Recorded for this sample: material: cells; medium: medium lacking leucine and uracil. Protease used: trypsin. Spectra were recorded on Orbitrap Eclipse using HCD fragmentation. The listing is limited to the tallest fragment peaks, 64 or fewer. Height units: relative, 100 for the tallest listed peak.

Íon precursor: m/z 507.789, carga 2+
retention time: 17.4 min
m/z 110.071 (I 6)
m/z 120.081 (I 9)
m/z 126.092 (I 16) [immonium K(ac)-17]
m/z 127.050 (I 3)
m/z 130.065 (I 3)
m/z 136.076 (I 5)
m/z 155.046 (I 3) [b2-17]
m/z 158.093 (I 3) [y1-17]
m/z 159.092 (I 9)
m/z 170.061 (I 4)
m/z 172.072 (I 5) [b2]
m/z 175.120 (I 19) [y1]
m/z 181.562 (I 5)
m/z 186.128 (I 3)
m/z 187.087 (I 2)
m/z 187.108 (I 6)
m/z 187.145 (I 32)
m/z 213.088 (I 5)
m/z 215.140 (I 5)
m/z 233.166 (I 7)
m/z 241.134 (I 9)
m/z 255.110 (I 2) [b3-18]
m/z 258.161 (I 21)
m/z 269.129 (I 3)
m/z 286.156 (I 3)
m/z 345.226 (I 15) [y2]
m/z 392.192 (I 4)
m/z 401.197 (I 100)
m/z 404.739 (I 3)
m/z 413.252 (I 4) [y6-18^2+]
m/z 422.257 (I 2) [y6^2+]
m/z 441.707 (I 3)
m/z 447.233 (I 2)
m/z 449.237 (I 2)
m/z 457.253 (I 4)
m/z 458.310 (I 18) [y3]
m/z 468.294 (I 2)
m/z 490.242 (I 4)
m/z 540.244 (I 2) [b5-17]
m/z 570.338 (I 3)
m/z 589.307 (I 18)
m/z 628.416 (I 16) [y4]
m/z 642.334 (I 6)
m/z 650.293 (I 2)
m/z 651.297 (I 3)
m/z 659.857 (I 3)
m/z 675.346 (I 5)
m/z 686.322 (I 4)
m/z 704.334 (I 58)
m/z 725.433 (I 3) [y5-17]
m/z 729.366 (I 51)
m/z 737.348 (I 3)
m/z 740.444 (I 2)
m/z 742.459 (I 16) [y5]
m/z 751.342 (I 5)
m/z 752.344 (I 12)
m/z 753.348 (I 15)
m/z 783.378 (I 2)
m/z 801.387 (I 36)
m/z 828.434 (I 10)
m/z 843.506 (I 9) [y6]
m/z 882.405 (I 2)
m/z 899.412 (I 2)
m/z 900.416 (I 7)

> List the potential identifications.
1. GNTNK(+42.01)LK(+42.01)R [fairly confident, 90%]

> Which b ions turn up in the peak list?
b2.

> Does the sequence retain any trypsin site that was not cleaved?
Missed cleavages: none.

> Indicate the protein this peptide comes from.
Inositol hexakisphosphate kinase 1 (KCS1, Q12494), residues 527 to 534.

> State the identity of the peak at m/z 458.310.
At m/z 458.310: y3, corresponding to the last 3 residues (LKR), charge 1+.